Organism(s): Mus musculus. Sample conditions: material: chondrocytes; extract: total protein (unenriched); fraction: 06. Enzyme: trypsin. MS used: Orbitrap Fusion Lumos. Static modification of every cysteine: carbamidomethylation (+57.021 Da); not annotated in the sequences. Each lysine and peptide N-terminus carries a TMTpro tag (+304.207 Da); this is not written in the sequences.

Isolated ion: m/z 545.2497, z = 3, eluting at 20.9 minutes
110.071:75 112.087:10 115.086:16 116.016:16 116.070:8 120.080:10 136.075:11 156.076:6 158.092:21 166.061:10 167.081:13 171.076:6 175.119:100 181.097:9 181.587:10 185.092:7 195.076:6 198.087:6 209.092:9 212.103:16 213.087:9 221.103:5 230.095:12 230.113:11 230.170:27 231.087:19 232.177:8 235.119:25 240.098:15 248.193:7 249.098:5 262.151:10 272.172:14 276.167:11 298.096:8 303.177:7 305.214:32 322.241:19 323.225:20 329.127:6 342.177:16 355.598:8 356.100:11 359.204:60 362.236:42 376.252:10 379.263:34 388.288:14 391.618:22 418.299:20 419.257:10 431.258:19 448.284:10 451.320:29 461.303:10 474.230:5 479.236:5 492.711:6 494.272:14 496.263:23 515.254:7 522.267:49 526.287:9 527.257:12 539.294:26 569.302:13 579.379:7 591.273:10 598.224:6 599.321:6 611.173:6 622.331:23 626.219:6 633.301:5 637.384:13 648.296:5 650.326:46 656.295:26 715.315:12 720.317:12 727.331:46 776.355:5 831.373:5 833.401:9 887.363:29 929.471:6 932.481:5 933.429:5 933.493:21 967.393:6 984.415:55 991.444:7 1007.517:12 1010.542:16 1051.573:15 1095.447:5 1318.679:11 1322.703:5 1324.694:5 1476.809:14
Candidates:
- GCQPCACHPSR: 99%
Molecular formula: C58[13C]7H105N21[15N]2O20S3; Theoretical neutral mass: 1632.7244 Da; Matched intensity: 49%; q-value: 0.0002; Source protein: Laminin subunit beta-2 (Lamb2, Q61292); Residues: 1092-1102; Measured neutral mass: 1632.727 Da; Residues whose order the peaks leave open: none
Explained peaks: 110.071: imm. H; 112.087: imm. R-NH3; 158.092: y1-NH3; 167.081: int PS-H2O; 175.119: y1; 185.092: int PS; 235.119: int HP; 262.151: y2; 298.096: int CH; 305.214: intact tag; 329.127: int PCA; 342.177: y3-NH3; 359.204: y3; 362.236: b1; 479.236: y4-NH3; 492.711: y8(2+); 494.272: a2; 496.263: y4; 522.267: b2; 622.331: a3; 626.219: int PCACH; 633.301: b3-NH3; 650.326: b3; 656.295: y5; 727.331: y6; 887.363: y7; 967.393: y8-NH3; 984.415: y8; 1095.447: y9-NH3